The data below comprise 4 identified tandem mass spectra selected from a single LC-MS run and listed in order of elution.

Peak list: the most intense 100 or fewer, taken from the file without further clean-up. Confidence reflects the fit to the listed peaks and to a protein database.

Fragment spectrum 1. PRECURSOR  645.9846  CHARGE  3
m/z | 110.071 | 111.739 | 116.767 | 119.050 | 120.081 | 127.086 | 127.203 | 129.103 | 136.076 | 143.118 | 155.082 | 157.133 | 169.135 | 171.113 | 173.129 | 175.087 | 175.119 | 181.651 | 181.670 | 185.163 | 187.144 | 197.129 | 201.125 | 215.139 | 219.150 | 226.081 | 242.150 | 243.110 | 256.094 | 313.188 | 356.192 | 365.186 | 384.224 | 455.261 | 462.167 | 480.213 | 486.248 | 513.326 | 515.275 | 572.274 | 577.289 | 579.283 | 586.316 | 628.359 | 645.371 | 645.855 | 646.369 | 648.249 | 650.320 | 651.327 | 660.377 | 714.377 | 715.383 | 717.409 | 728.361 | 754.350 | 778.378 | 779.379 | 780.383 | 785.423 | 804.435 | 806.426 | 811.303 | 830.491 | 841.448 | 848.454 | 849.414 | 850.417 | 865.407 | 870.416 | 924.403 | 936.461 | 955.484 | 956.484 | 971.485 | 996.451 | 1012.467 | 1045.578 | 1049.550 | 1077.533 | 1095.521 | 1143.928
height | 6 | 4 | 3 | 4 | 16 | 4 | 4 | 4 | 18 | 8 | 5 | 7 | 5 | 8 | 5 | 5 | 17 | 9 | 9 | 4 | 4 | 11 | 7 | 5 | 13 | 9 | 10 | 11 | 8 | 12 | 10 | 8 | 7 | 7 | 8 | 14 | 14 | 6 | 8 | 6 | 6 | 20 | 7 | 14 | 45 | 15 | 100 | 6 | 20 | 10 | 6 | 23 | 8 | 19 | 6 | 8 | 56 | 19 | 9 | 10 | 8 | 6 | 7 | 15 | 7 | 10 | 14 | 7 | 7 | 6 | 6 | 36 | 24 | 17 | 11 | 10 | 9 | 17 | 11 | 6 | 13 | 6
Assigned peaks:
y3: 365.186
y4: 480.213
y5: 579.283
y6: 650.320
y8: 778.378
y9: 849.414
b3: 242.150
b4: 313.188
b5: 384.224
b6: 455.261
b9: 728.361
b10: 841.448
b11: 955.484
y1-H2O: 129.103
y2-NH3: 201.125
y6-CH4SO: 586.316
y8-CH4SO: 714.377
y6 isotope: 651.327
y8-CH4SO isotope: 715.383
y8 isotope: 779.379
y8 2nd isotope: 780.383
y9 isotope: 850.417
b11 isotope: 956.484
Interpretation: AGLAAADTGLNMAGAAVDM(ox)AK picked at isotope +1
Posterior probability: 0.99
Competing matches: nothing close
Molecular formula: C79H135N23O29S2 | Source protein: Uncharacterized protein (Rv0756c, P71813) | Residues: 17-37 | Order taken from the database: A1-L3, D7-G9, G14-A15, M19-K21

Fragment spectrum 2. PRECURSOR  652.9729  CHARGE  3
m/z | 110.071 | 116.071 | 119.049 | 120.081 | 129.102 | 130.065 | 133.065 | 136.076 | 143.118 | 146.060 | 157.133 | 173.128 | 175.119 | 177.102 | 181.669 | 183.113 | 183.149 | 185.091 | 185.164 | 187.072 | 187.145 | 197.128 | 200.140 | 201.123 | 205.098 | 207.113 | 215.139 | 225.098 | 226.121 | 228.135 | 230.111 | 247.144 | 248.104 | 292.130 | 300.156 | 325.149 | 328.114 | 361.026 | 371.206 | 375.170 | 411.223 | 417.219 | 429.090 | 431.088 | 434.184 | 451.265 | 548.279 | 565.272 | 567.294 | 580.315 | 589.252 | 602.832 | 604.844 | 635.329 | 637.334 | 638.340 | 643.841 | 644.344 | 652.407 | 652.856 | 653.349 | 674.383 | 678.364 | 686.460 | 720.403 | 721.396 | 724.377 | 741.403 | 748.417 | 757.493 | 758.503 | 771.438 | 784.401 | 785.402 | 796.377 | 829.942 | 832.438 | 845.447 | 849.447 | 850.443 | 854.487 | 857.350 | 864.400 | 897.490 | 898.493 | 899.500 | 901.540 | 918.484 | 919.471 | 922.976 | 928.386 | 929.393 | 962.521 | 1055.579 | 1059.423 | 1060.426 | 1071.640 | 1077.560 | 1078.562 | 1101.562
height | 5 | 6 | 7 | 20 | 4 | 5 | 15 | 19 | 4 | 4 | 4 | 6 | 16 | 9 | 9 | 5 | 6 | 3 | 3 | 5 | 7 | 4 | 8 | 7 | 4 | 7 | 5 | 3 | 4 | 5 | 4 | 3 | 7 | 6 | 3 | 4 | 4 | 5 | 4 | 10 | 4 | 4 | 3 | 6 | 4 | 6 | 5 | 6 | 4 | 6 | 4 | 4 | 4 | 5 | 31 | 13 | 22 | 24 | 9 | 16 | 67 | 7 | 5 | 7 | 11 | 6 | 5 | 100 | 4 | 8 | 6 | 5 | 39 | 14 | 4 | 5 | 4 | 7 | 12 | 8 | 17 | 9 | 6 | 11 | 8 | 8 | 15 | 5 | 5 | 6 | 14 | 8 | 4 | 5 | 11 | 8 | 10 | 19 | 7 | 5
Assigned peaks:
y1: 175.119
y3: 451.265
y4: 580.315
y5: 637.334
y6: 784.401
y7: 897.490
b2: 225.098
b8: 857.350
b9: 928.386
b10: 1059.423
imm. H: 110.071
imm. F: 120.081
imm. Y: 136.076
y5 isotope: 638.340
y6 isotope: 785.402
y7 isotope: 898.493
y7 2nd isotope: 899.500
b9 isotope: 929.393
b10 isotope: 1060.426
Interpretation: SHLM(ox)GEGEAMLFGEYIR picked at isotope +1
Posterior probability: 0.99
Competing matches: nothing close
Molecular formula: C85H130N22O27S2 | Source protein: Polyketide synthase Pks13 (pks13, I6X8D2) | Residues: 827-843 | Order taken from the database: S1-H2, L3-E8, Y15-I16

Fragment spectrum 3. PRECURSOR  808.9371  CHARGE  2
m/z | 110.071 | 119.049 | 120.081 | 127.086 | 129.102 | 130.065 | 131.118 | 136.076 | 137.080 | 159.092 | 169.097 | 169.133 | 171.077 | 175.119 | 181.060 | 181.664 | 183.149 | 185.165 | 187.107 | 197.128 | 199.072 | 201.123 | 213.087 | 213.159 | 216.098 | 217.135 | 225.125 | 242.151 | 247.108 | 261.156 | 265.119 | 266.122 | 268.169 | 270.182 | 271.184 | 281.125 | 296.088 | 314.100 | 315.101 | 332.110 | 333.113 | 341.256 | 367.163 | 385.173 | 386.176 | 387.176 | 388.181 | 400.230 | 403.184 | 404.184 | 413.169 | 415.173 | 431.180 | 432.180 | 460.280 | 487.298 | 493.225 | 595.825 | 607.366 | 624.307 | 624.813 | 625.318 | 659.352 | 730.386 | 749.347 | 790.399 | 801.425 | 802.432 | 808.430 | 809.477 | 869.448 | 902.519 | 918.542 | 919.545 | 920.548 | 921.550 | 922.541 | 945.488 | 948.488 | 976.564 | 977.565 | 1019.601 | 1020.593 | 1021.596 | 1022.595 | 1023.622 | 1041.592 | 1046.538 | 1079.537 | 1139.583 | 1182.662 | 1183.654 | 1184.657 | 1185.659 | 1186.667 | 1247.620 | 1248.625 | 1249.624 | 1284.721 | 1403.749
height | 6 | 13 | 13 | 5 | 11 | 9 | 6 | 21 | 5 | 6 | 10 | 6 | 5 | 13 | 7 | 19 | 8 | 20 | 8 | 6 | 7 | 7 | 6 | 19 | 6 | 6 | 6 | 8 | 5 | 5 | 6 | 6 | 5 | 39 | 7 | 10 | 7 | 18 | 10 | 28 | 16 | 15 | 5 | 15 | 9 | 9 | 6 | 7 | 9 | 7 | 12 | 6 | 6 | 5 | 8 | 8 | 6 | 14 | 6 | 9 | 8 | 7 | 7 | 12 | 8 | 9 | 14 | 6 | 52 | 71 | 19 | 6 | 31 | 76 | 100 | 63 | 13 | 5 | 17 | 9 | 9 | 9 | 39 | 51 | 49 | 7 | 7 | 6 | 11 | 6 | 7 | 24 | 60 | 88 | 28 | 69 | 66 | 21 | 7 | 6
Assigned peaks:
y1: 175.119
y5: 487.298
y7: 659.352
y8: 730.386
y9: 801.425
y10: 948.488
y11: 1079.537
y13: 1247.620
y13++: 624.307
b2: 213.159
b3: 270.182
a2: 185.165
precursor++: 808.430
imm. F: 120.081
b3 isotope: 271.184
y13++ isotope: 624.813
y13++ 2nd isotope: 625.318
y9 isotope: 802.432
y13 isotope: 1248.625
y13 2nd isotope: 1249.624
Interpretation: VIGVPAMFAAGDVAAAR picked at isotope +1
Posterior probability: 0.99
Competing matches: nothing close
Molecular formula: C72H118N20O20S | Source protein: NADH dehydrogenase-like protein Rv1812c (Rv1812c, P9WJJ1) | Residues: 279-295 | Order taken from the database: V1-I2, P5-A6, G11-D12, V13-A16

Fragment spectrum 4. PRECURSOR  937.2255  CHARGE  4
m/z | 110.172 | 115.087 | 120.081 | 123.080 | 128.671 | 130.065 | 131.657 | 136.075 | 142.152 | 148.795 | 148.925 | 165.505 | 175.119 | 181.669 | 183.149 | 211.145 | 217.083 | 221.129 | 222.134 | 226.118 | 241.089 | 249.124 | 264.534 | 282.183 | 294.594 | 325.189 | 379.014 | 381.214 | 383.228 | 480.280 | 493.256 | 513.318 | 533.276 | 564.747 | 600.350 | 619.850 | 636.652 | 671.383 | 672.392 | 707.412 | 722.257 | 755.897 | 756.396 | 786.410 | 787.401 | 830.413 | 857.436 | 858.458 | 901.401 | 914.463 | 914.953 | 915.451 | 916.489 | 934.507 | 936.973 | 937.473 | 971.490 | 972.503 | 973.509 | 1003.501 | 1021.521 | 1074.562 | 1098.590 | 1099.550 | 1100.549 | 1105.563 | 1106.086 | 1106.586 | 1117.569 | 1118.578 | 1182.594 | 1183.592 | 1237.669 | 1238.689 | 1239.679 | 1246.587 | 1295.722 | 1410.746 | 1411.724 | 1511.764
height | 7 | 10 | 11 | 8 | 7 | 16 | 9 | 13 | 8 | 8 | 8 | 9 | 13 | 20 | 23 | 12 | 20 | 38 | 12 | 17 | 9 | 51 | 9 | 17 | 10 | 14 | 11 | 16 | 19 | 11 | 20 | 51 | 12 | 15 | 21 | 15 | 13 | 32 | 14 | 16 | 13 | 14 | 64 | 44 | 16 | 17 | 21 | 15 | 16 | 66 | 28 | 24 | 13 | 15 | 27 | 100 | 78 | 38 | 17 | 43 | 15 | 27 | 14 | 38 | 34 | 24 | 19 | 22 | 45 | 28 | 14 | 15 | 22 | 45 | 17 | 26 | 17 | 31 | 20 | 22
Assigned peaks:
y1: 175.119
y4: 513.318
y5: 600.350
y6: 671.383
y7: 786.410
y9: 914.463
y10: 971.490
y12: 1099.550
y13: 1246.587
y23++: 1105.563
b2: 211.145
b10: 1021.521
y13-CH4SO: 1182.594
b10-H2O: 1003.501
a2: 183.149
precursor++++: 936.973
int PLA: 282.183
int PQV: 325.189
int PLAT: 383.228
int PLATP: 480.280
imm. F: 120.081
y6 isotope: 672.392
y12 isotope: 1100.549
y13-CH4SO isotope: 1183.592
Interpretation: LPSFSLTSTSITDGQPLATPQVSGIM(ox)GAGGADASPQLR picked at isotope +1
Posterior probability: 0.90
Competing matches: nothing close
Molecular formula: C160H262N44O57S | Source protein: UPF0098 protein Rv2140c (Rv2140c, P9WFN1) | Residues: 14-51 | Order taken from the database: L1-P2, S3-S10, I11-Q15, P16-I25, G27-A28, G30-A31, P35-L37

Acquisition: Sample organism: Mycobacterium tuberculosis H37Rv. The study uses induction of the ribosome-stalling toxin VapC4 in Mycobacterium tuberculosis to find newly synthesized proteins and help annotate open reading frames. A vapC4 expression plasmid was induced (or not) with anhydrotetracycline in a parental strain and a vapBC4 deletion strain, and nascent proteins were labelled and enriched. Peptides were produced with trypsin as the protease. Data acquired on Orbitrap Eclipse.